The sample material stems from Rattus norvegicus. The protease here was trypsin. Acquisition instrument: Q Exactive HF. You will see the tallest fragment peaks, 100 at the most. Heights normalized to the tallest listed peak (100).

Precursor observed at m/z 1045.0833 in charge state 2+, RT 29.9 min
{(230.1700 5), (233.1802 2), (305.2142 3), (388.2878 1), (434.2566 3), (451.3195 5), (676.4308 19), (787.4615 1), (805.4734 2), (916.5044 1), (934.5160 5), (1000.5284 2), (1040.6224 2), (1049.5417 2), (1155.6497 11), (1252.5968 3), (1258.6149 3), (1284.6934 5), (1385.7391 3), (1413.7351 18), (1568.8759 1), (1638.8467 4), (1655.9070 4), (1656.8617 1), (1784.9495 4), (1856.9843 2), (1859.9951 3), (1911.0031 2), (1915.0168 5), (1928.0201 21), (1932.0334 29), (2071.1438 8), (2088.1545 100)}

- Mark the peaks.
  m/z 451.32: y1+ +K[TMTpro]
m/z 676.43: y3+ +PQ
m/z 805.47: y4+ +E
m/z 934.52: y5+ +E
m/z 1049.54: y6+ +D
m/z 1568.88: y8+ +SK[TMTpro]
m/z 1655.91: y9+ +S
m/z 434.26: b1+ +[TMTpro]-E
m/z 1040.62: b4+ +SSK[TMTpro]
m/z 1155.65: b5+ +D
m/z 1284.69: b6+ +E
m/z 1413.74: b7+ +E
m/z 1638.85: b9+ +PQ
m/z 787.46: y4-H2O+
m/z 916.50: y5-H2O+
m/z 1385.74: a7+
m/z 305.21: cleaved tag

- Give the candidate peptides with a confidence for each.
  [TMTpro]-ESSK[TMTpro]DEEPQK[TMTpro]
Certainty: firm, 99%
Lower-ranked matches: none

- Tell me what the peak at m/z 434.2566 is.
  The annotation at m/z 434.2566 is b1+, which stands for the first residue (E), charge 1+.